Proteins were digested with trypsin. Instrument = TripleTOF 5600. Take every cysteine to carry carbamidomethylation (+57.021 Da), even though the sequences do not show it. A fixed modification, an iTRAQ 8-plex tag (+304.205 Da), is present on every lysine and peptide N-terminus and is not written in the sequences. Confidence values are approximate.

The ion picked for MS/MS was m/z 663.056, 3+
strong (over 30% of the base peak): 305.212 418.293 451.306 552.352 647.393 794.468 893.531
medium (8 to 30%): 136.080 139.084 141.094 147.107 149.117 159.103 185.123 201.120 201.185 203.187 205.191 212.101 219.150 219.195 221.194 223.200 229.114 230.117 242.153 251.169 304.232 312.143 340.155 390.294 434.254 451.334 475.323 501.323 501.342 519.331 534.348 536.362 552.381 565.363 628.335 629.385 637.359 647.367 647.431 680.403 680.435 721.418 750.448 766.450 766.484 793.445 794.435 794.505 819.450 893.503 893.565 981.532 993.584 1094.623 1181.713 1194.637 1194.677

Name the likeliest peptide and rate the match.
ITQFVVSDLQTK (0.99)

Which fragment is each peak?
647.393 = b3; 794.468 = b4; 418.293 = b1; 451.306 = y1; 552.352 = y2; 893.531 = b5; 305.212 = intact tag; 629.385 = b3-H2O; 519.331 = b2; 1194.677 = b8; 534.348 = y2-H2O; 680.435 = y3; 1094.623 = y7; 390.294 = a1; 501.342 = b2-H2O

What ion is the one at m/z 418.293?
The peak at m/z 418.293 is b1: the first residue (I), charge 1+.

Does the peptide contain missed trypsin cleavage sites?
Missed sites: 0.

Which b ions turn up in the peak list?
b1, b2, b3, b4, b5 and b8.

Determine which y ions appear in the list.
y1, y2, y3 and y7.